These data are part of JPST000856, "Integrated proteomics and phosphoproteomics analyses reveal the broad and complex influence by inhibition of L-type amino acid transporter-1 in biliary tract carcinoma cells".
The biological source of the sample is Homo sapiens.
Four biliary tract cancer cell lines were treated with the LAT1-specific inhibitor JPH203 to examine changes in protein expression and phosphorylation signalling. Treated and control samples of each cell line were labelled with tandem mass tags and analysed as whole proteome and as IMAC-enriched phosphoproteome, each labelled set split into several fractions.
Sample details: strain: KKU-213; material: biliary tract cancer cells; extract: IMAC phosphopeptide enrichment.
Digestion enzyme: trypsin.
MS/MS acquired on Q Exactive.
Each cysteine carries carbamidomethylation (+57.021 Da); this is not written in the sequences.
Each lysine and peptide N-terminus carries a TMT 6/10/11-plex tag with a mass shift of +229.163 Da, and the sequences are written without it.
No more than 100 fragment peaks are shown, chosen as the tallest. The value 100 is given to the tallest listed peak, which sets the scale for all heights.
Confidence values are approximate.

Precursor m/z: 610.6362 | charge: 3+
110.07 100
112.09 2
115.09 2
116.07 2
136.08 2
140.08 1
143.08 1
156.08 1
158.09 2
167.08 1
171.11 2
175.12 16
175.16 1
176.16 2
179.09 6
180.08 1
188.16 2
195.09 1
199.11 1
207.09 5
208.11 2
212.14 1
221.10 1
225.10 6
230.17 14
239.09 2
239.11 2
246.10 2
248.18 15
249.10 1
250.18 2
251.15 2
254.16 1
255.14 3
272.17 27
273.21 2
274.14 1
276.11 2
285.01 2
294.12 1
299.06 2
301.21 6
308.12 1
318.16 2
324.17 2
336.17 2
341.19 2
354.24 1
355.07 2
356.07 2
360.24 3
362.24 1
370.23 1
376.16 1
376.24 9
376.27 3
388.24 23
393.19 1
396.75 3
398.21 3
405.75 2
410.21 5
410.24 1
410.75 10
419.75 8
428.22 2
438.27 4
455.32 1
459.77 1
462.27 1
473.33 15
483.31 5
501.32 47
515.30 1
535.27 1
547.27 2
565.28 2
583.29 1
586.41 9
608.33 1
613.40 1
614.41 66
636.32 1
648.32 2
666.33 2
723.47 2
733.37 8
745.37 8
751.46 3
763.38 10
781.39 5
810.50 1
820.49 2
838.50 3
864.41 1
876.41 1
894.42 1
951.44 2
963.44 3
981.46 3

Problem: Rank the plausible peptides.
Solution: ASLLHSMPTHSS(ph)PR [high, 90%] / ASLLHSMPT(ph)HSSPR [very low, 5%]

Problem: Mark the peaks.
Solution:
ion	m/z
y1+	175.12
y2+	272.17
b1+	301.21
b2+	388.24
b3+	501.32
b4+	614.41
b5+	751.46
b5++	376.24
b6+	838.50
b6++	419.75
y1-NH3+	158.09
y2-H2O+	254.16
y2-NH3+	255.14
y3-H3PO4+	341.19
y4-H3PO4+	428.22
y5-H3PO4+	565.28
y6-H3PO4+	666.33
y7-H3PO4+	763.38
y8-H3PO4+	894.42
y9-H3PO4+	981.46
b2-H2O+	370.23
b3-H2O+	483.31
b6-H2O+	820.49
b6-H2O++	410.75
a1+	273.21
a2+	360.24
a3+	473.33
a4+	586.41
a5+	723.47
a6+	810.50
int(PT-CO)	171.11
int(PT)	199.11
int(HS-H2O)	207.09
int(TH-H2O)	221.10
int(HS)	225.10
int(TH)	239.11
int(LH)	251.15
int(PTH-H2O)	318.16
int(PTH)	336.17
immonium H	110.07
immonium R-NH3	112.09
cleaved tag	230.17